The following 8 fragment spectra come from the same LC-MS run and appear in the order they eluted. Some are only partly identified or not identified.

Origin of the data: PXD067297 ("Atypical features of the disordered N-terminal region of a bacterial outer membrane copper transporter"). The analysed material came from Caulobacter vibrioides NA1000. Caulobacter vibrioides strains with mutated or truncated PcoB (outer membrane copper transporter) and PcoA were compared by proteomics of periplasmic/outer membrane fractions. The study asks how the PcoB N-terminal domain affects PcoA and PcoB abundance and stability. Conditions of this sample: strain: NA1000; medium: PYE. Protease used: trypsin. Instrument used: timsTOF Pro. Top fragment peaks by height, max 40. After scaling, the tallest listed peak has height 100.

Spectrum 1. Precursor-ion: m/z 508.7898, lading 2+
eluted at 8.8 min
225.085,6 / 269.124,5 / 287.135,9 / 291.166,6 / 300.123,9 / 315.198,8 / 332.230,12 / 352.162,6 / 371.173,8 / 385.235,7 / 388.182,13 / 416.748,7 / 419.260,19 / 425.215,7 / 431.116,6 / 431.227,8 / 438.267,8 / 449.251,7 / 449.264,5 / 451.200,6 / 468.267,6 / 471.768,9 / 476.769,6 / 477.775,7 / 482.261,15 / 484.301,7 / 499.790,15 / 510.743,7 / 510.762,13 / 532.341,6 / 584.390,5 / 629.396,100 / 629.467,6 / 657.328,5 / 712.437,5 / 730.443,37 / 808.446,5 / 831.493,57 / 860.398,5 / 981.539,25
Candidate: GQTTPISK(cam)K, 70% or GQTTPISKK(cam), 5%
These differ only in where the modification sits.
What each peak is for the first candidate:
332.230  y2+
419.260  y3+
532.341  y4+
629.396  y5+
315.198  y5++
730.443  y6+
831.493  y7+
287.135  b3+
388.182  b4+
712.437  y6-H2O+
471.768  y8-NH3++
269.124  b3-H2O+
499.790  precursor-H2O++

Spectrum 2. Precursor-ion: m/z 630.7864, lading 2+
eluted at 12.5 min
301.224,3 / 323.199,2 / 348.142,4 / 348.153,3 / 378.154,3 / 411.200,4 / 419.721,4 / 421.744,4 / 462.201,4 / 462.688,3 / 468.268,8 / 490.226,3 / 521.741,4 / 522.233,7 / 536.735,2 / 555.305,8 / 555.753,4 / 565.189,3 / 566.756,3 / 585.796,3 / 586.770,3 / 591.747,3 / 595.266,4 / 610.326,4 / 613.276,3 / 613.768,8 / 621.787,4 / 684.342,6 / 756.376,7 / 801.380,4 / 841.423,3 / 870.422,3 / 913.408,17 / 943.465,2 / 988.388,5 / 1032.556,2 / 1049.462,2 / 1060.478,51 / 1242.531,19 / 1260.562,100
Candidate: AEFNDESH(cam)VR, 70%
What each peak is:
468.268  y3+
555.305  y4+
684.342  y5+
913.408  y7+
1060.478  y8+
595.266  y9++
348.153  b3+
462.201  b4+
521.741  y8-H2O++
522.233  y8-NH3++
621.787  precursor-H2O++
1260.562  precursor+

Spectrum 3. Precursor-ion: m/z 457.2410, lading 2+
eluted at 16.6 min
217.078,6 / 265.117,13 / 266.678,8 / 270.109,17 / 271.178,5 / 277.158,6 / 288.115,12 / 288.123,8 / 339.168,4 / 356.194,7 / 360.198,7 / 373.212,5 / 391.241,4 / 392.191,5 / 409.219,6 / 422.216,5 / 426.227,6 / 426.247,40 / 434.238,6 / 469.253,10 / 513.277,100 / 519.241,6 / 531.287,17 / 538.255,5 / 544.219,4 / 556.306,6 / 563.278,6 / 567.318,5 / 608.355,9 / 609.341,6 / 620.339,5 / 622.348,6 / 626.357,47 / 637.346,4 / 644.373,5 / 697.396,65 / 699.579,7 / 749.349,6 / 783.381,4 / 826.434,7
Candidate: unidentified

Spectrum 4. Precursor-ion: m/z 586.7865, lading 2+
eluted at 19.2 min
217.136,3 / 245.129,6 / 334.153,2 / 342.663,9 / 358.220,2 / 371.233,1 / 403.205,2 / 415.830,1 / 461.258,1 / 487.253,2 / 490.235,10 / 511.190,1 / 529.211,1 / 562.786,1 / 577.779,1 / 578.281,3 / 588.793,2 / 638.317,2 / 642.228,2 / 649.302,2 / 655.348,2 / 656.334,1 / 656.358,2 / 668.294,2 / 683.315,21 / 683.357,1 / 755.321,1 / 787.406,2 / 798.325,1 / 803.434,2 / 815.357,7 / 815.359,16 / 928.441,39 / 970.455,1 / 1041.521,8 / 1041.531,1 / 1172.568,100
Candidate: MLLMH(cam)SNNR, 75%
What each peak is:
403.205  y3+
490.235  y4+
342.663  y5++
815.357  y6+
928.441  y7+
1041.521  y8+
245.129  b2+
358.220  b3+
334.153  y5-NH3++
798.325  y6-NH3+
217.136  a2+
577.779  precursor-H2O++
578.281  precursor-NH3++
1172.568  precursor+

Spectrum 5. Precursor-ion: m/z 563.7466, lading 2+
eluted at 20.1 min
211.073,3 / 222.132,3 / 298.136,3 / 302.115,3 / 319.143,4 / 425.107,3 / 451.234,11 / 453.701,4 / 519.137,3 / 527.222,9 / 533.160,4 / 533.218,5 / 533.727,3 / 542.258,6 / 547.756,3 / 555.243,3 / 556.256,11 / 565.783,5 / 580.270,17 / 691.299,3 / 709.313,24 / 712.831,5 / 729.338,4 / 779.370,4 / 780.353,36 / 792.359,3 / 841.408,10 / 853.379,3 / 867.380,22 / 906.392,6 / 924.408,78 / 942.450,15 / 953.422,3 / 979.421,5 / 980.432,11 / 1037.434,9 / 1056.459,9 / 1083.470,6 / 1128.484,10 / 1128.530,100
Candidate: AMGSAEEFQ(deam)R, 98%
Bonds covered: 6 of 9; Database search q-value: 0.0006
What each peak is:
451.234  y3+
580.270  y4+
709.313  y5+
780.353  y6+
867.380  y7+
924.408  y8+
691.299  y5-H2O+
906.392  y8-H2O+
453.701  y8-H2O++
1037.434  y9-H2O+
555.243  precursor-NH3++

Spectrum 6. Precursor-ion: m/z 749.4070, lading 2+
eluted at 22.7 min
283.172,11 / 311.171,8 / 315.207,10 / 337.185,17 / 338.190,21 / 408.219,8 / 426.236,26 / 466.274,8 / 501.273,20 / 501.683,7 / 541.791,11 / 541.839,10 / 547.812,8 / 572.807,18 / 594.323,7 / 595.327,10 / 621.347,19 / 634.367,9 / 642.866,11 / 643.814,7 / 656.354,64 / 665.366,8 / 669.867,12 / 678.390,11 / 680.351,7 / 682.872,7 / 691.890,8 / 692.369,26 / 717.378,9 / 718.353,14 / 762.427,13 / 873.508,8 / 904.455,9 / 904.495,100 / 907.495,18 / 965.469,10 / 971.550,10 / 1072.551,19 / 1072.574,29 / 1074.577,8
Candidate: AEAPKPAPAAPAPAAAP, 70%
What each peak is:
426.236  y5+
594.323  b6+
665.366  b7+
762.427  b8+
904.495  b10+
501.273  b11++
1072.574  b12+
656.354  b15++
311.171  y4-H2O+
408.219  b9-H2O++
682.872  b16-H2O++
337.185  int(PAPA)

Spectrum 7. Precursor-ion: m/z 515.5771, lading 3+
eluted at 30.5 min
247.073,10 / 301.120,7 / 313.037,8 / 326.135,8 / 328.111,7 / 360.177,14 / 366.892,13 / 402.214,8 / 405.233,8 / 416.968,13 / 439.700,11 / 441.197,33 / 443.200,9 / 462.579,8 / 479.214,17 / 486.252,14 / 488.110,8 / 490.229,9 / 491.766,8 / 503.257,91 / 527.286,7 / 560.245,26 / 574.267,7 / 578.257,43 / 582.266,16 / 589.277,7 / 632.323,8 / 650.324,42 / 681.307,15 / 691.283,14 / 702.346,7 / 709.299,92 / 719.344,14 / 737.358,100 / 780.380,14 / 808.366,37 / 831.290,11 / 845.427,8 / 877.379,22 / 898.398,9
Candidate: HPEVDMVSFTGST(-h2o)R, 20% or HPEVDMVSFTGS(-h2o)TR, 15%
These differ only in where the modification sits.
What each peak is for the first candidate:
402.214  y4+
503.257  y5+
650.324  y6+
737.358  y7+
578.257  b5+
709.299  b6+
808.366  b7+
719.344  y7-H2O+
360.177  y7-H2O++
560.245  b5-H2O+
691.283  b6-H2O+
681.307  a6+
247.073  int(DM)
441.197  int(PEVD)

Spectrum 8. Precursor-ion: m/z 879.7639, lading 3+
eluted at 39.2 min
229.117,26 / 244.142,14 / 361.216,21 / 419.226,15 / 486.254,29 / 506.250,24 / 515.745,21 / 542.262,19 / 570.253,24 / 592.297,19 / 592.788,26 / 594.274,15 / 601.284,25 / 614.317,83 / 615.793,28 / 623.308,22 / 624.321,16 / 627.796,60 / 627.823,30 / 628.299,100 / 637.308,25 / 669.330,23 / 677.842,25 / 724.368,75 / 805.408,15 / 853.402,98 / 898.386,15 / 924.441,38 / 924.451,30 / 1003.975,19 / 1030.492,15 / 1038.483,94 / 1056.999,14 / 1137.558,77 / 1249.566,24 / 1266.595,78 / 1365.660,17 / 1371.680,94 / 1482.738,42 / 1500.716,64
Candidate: IATAEQGAGETATAVEVNAETDFVSR, 90%
Bonds covered: 11 of 25; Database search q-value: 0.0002
What each peak is:
361.216  y3+
623.308  y5+
724.368  y6+
853.402  y7+
924.441  y8+
1038.483  y9+
1137.558  y10+
1266.595  y11+
1365.660  y12+
486.254  b5+
614.317  b6+
1371.680  b15+
1500.716  b16+
244.142  y2-H2O+
1249.566  y11-NH3+
1003.975  y20-NH3++
229.117  int(VE)